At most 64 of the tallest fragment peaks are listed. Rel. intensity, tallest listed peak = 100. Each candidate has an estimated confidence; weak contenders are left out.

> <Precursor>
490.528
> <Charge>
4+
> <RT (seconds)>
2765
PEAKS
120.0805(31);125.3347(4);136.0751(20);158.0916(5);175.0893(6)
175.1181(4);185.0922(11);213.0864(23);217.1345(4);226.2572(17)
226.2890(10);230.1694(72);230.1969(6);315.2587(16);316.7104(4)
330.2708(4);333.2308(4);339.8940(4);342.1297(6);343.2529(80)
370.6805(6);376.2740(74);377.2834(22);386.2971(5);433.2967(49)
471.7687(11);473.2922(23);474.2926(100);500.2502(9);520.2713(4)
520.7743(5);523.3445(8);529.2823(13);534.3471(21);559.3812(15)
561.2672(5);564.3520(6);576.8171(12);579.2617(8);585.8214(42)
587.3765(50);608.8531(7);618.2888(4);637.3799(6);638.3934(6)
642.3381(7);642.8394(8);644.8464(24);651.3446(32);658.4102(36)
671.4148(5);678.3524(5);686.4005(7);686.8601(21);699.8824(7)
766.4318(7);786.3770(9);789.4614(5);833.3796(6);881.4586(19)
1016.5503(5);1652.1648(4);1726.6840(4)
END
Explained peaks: 230.1694 tag ion | 315.2587 a1 | 343.2529 b1 | 376.2740 y1 | 433.2967 y2 | 471.7687 y6 2+ | 474.2926 b2 | 520.2713 y7-H2O 2+ | 520.7743 y7-NH3 2+ | 529.2823 y7 2+ | 534.3471 y3 | 559.3812 a3 | 576.8171 y8-H2O 2+ | 585.8214 y8 2+ | 587.3765 b3 | 642.3381 y9-H2O 2+ | 642.8394 y9-NH3 2+ | 644.8464 b9 2+ | 651.3446 y9 2+ | 658.4102 b4 | 678.3524 y10-NH3 2+ | 686.8601 y10 2+ | 789.4614 b5
Call: [+229.1629]-IMIAMLDRDHTGK[+229.1629]
Match probability: 0.99
Formula: C79[13C]8H149N21[15N]2O23S2
Calculated mass: 1958.0847 Da
Explained intensity: 67%
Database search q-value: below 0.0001
From protein: Grancalcin (GCA, P28676)
Position in protein: 96-108
Protein's organism: Homo sapiens
Order not fixed by the main ion series: R8-D9

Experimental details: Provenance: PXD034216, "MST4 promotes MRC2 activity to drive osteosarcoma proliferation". The sample under study is from Homo sapiens. Recorded for this sample: strain: SaOS-2; material: osteosarcoma cells; tmt mix: MST4 overexpression and empty vector control, three replicates each. Cleavage enzyme: trypsin. Acquired on Orbitrap Fusion with HCD.